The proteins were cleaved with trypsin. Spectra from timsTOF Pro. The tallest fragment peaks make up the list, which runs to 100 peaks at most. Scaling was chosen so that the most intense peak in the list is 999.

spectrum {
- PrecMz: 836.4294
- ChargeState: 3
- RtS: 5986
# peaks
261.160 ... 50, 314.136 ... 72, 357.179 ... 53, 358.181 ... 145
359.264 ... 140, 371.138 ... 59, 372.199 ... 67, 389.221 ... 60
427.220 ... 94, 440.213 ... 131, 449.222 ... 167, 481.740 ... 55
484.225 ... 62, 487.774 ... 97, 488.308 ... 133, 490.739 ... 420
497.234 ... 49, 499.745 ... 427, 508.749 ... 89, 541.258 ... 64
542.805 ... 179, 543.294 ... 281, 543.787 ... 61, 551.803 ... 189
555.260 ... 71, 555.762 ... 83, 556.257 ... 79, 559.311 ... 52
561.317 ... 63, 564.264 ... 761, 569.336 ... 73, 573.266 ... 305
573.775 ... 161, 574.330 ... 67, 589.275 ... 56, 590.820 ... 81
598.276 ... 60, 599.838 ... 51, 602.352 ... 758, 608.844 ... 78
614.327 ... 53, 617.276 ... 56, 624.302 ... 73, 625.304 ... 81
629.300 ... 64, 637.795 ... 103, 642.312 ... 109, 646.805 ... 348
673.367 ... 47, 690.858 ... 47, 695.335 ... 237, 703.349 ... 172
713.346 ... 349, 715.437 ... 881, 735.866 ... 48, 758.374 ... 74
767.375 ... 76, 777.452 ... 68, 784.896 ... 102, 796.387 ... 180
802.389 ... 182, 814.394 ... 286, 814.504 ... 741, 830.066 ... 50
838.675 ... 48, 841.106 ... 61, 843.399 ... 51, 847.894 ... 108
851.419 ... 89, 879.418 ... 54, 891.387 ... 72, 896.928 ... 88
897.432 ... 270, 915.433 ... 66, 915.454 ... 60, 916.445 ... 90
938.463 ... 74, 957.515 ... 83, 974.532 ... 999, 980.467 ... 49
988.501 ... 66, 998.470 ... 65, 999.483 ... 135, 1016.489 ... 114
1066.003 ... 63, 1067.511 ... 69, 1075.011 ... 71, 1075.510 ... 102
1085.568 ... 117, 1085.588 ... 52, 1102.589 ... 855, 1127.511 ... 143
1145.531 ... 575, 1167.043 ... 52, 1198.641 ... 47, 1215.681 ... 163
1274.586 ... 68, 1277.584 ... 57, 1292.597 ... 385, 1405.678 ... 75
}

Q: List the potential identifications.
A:
* TPDIGGTATTTQFIEC(cam)VLNEIVK: 0.99

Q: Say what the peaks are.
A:
  261.160 int. FI
  314.136 b3
  357.179 int. LNE
  359.264 y3
  389.221 int. QFI
  427.220 b4
  440.213 int. PDIGG
  487.774 y8++
  488.308 y4
  541.258 b6
  543.294 y9-H2O++
  602.352 y5
  624.302 b7-H2O
  642.312 b7
  673.367 y11-H2O++
  695.335 b8-H2O
  713.346 b8
  715.437 y6
  796.387 b9-H2O
  814.394 b9
  814.504 y7
  897.432 b10-H2O
  915.433 b10
  957.515 y8-NH3
  974.532 y8
  988.501 a11
  998.470 b11-H2O
  1016.489 b11
  1085.568 y9-H2O
  1127.511 b12-NH3
  1198.641 y10-H2O
  1274.586 b13-NH3

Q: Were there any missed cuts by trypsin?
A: No site was missed.

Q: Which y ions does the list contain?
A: y3, y4, y5, y6, y7 and y8.

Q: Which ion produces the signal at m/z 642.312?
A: The peak at m/z 642.312 is the ion b7, which here means the first 7 residues (TPDIGGT), charge 1+.